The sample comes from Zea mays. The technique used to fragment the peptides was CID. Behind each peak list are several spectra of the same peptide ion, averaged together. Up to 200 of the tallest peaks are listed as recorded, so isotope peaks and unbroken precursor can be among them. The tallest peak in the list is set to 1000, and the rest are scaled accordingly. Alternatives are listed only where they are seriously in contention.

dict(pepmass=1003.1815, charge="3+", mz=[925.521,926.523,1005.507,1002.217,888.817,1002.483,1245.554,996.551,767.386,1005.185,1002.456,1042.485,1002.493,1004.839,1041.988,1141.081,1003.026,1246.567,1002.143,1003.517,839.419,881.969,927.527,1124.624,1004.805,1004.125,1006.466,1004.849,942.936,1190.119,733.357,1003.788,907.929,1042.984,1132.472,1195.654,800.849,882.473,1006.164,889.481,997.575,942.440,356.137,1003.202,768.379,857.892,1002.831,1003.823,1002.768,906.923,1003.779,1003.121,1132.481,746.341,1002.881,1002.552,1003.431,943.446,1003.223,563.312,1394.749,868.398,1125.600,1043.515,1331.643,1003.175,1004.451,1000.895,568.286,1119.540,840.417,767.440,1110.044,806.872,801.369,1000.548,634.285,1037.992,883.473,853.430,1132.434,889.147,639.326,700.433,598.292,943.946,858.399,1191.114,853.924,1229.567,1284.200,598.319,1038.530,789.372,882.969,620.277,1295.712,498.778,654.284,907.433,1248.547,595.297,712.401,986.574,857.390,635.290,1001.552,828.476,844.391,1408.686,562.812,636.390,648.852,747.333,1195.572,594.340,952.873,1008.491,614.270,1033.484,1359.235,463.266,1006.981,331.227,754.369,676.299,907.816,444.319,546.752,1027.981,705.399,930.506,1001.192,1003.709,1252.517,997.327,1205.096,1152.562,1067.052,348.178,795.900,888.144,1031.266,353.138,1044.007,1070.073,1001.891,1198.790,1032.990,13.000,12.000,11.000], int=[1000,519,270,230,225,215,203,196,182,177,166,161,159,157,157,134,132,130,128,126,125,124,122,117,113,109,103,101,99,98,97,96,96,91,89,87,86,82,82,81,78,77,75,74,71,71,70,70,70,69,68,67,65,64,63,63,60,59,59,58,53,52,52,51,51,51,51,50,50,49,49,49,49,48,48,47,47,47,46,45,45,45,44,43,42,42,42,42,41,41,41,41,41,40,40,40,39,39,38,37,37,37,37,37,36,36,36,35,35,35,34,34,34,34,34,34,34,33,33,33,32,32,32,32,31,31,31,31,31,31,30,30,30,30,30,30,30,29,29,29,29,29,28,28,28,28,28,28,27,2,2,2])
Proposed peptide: SIFPWDEEQIPEEIVAQAPEPGTIIAK (highly likely)
Modifications: none; Monoisotopic mass: 3006.5226 Da; Intensity explained: 30%
Fragment annotation:
| m/z | ion |
|---|---|
| 331.227 | y3 |
| 348.178 | b3 |
| 356.137 | internal-PEE |
| 444.319 | y4 |
| 463.266 | y9^2+ |
| 498.778 | y10^2+ |
| 562.812 | y11^2+ |
| 568.286 | internal-PEEIV |
| 595.297 | internal-PEPGTI |
| 598.319 | y12^2+ |
| 639.326 | internal-PEEIVA |
| 746.341 | b6 |
| 747.333 | b6 isotope |
| 828.476 | y8 |
| 857.390 | b7-H2O |
| 881.969 | y17^2+ |
| 882.473 | y17^2+ isotope |
| 882.969 | y17^2+ 2nd isotope |
| 883.473 | y17^2+ 3rd isotope |
| 925.521 | y9 |
| 926.523 | y9 isotope |
| 927.527 | y9 2nd isotope |
| 996.551 | y10 |
| 1003.175 | precursor^3+ |
| 1067.052 | y20^2+ |
| 1124.624 | y11 |
| 1132.481 | b9 |
| 1195.654 | y12 |
| 1245.554 | b10 |
| 1246.567 | b10 isotope |